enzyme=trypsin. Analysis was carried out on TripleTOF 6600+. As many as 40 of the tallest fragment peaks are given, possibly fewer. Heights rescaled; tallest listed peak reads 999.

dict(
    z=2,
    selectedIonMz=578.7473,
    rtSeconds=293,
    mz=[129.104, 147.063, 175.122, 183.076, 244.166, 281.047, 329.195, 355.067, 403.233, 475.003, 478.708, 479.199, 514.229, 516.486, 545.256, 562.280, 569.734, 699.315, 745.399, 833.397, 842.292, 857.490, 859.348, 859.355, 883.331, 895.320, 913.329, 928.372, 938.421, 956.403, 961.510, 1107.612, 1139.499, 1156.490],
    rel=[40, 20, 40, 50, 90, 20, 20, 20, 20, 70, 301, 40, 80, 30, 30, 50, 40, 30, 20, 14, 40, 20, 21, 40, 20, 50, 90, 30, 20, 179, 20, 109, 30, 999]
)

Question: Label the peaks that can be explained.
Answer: 244.166 = y2 +PK | 699.315 = y6 | 859.355 = y7 +C(cam) | 956.403 = y8 +P | 478.708 = y8^2 | 514.229 = y9^2 +A | 842.292 = b7 | 913.329 = b8 +A | 129.104 = y1-H2O | 183.076 = b2-H2O | 895.320 = b8-H2O | 569.734 = precursor-H2O^2 | 1156.490 = precursor

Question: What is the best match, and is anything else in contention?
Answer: (ac)-SAPC(cam)HC(cam)SAPK (near certain, 99%)

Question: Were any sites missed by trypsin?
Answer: Zero missed sites.